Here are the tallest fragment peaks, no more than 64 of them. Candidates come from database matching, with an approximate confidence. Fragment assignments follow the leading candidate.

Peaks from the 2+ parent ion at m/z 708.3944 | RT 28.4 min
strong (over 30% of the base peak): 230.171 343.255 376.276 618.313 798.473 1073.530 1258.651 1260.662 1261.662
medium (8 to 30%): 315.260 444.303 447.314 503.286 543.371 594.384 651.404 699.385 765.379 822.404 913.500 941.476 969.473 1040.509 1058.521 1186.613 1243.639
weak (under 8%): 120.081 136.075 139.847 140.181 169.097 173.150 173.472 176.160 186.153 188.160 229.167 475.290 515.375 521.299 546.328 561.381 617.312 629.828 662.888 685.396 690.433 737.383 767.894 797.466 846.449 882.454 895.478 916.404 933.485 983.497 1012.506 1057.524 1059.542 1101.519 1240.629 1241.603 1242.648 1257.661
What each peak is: 376.276 (y1 +K[TMT6plex]); 447.314 (y2 +A); 594.384 (y3 +F); 651.404 (y4 +G); 798.473 (y5 +F); 913.500 (y6 +D); 1073.530 (y7 +C[Carbamidomethyl]); 343.255 (b1 +[TMT6plex]-L); 503.286 (b2 +C[Carbamidomethyl]); 618.313 (b3 +D); 765.379 (b4 +F); 822.404 (b5 +G); 969.473 (b6 +F); 1040.509 (b7 +A); 315.260 (a1); 475.290 (a2); 737.383 (a4); 941.476 (a6); 699.385 (prec-H2O²⁺); 120.081 (F immonium); 230.171 (cleaved tag)
Peptide matches:
* [TMT6plex]-LC[Carbamidomethyl]DFGFAK[TMT6plex] (0.99)
Modifications: a TMT 6/10/11-plex tag on the N-terminus, carbamidomethylation on C2 and a TMT 6/10/11-plex tag on K8 | Molecular formula: C60[13C]8H104N12[15N]2O16S | Precursor mass error: +4.1 ppm | Intensity explained: 58% | Bond coverage: 7 of 7 | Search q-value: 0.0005 | Stretches of unproven order: none

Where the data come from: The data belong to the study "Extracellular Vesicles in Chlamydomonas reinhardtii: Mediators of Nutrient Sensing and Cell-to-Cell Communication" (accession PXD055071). The sample is from Chlamydomonas reinhardtii. Recorded for this sample: material: extracellular vesicles from culture medium. The sample was digested using trypsin. These are HCD spectra acquired on Orbitrap Fusion.